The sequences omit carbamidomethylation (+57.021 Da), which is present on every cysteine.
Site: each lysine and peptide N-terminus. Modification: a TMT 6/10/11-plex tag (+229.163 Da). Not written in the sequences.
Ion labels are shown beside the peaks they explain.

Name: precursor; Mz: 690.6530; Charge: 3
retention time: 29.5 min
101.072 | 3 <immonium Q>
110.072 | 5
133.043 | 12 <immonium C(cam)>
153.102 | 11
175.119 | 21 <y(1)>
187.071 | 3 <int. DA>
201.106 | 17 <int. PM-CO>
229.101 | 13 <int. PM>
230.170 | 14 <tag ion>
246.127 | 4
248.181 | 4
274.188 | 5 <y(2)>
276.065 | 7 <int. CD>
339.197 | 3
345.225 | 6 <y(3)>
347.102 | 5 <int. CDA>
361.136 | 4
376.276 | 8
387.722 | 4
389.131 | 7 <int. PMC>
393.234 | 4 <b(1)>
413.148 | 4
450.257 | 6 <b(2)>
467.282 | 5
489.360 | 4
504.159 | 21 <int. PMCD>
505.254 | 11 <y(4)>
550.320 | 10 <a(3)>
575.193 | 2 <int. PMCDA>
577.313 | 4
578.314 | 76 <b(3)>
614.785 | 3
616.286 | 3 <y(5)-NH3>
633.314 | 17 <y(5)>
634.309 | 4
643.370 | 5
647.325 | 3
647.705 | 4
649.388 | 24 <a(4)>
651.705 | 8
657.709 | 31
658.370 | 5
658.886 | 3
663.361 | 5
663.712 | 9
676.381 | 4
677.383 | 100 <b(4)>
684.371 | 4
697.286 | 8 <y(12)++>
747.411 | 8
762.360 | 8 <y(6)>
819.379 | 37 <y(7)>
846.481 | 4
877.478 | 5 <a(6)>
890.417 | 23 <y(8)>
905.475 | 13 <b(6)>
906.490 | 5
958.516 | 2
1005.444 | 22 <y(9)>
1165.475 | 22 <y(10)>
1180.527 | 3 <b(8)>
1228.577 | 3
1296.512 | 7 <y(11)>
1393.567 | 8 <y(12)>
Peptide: YGQVPMCDAGEQCAVR
Certainty: firm, 99%
Alternative assignments: none in contention
Modifications: only the fixed ones
Elemental formula: C82[13C]4H137N24[15N]O28S3
Monoisotopic mass: 2068.9332 Da
Matched intensity: 76%
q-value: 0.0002
From protein: Cocaine- and amphetamine-regulated transcript protein (Cartpt, P49192)
Protein positions: 89-104
Observed mass: 2068.937 Da

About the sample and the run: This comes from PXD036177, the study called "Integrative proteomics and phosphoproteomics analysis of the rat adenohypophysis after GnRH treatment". Species of origin: Rattus norvegicus. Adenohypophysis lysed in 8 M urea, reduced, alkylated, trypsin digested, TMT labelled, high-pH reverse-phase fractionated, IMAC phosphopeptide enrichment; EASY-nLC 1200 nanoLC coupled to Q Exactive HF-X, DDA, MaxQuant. Sample details: material: adenohypophysis; multiplexed conditions: negative control and GnRH (gonadorelin) treated. Digest: trypsin. How were the ions fragmented? By HCD.